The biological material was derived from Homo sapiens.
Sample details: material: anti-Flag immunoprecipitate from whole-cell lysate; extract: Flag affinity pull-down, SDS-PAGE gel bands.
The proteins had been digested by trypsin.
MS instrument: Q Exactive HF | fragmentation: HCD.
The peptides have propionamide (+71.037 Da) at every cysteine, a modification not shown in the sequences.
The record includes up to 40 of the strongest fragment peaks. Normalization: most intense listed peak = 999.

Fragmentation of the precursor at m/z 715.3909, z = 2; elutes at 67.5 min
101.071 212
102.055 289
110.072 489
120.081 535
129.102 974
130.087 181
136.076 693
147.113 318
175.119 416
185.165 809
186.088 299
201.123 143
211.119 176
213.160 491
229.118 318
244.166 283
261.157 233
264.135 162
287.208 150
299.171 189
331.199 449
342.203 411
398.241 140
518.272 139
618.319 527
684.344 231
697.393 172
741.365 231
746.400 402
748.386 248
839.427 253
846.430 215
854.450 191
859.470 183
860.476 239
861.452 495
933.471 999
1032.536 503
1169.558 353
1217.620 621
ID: VLGQVSCELVSPK
Assignment confidence: 0.99
Monoisotopic mass: 1428.7647 Da
Intensity explained: 49%
Cleavages seen: 6 of 12
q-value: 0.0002
Source protein: Exosome complex component RRP45 (EXOSC9, Q06265)
Precursor neutral mass: 1428.767 Da
Fragment matches: 147.11 -> y1, 244.17 -> y2, 331.20 -> y3, 933.47 -> y8, 1032.54 -> y9, 1217.62 -> y11, 213.16 -> b2, 398.24 -> b4, 129.10 -> y1-H2O, 130.09 -> y1-NH3, 741.37 -> b7-NH3, 185.17 -> a2, 299.17 -> int(LGQ), 342.20 -> int(ELV), 101.07 -> imm Q, 102.06 -> imm E